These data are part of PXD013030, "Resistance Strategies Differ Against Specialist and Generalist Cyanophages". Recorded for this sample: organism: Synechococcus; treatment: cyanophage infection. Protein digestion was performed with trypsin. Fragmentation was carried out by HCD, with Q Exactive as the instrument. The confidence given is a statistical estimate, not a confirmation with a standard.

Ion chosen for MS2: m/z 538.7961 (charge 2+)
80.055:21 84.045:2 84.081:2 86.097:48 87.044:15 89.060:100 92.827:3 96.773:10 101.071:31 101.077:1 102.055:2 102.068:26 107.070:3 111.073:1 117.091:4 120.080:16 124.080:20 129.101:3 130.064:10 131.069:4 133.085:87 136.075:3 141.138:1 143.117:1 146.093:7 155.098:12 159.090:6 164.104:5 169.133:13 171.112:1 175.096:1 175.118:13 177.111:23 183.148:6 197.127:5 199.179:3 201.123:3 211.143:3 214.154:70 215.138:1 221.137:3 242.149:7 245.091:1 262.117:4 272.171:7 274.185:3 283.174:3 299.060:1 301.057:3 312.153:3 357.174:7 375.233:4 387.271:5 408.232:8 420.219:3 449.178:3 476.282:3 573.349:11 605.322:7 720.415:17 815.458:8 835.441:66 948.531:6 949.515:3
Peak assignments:
214.154  a2
835.441  y6
86.097  imm. L/I
101.071  a1
720.415  y5
120.080  imm. F
175.118  y1
573.349  y4
242.149  b2
357.174  b3
948.531  y7
159.090  imm. W
387.271  y3
449.178  int. DFW
274.185  y2
Ranking:
#1 (cam)-AIDFWLVR (prob. 0.85)
Modified residues: carbamidomethylation on the N-terminus | Explained intensity: 40% | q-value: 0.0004 | Neutral mass: 1075.578 Da